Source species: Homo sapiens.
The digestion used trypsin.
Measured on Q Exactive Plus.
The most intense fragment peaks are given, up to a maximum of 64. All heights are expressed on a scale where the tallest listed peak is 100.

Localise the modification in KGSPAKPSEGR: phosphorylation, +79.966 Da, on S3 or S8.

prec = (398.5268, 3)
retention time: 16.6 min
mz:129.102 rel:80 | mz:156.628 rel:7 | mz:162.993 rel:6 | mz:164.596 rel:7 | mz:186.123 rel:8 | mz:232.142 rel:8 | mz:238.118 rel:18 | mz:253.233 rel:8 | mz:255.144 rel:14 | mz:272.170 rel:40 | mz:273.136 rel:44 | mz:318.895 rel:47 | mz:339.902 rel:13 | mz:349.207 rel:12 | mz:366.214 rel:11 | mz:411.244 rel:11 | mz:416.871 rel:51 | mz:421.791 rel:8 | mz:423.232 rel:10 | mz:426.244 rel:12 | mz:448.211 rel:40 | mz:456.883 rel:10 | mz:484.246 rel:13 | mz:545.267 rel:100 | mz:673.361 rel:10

The modification resides on S3; written in full, KGS(+79.97)PAKPSEGR. It is S3, and not S8, that fits y5++ at 273.136, y4 at 448.211 and y5 at 545.267.

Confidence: 99%
Fragment matches: b2 186.12; y2 232.14; b3-H3PO4 255.14; y5++ 273.14; b5-H3PO4 423.23; y4 448.21; y10-H3PO4++ 484.25; y5 545.27; y6 673.36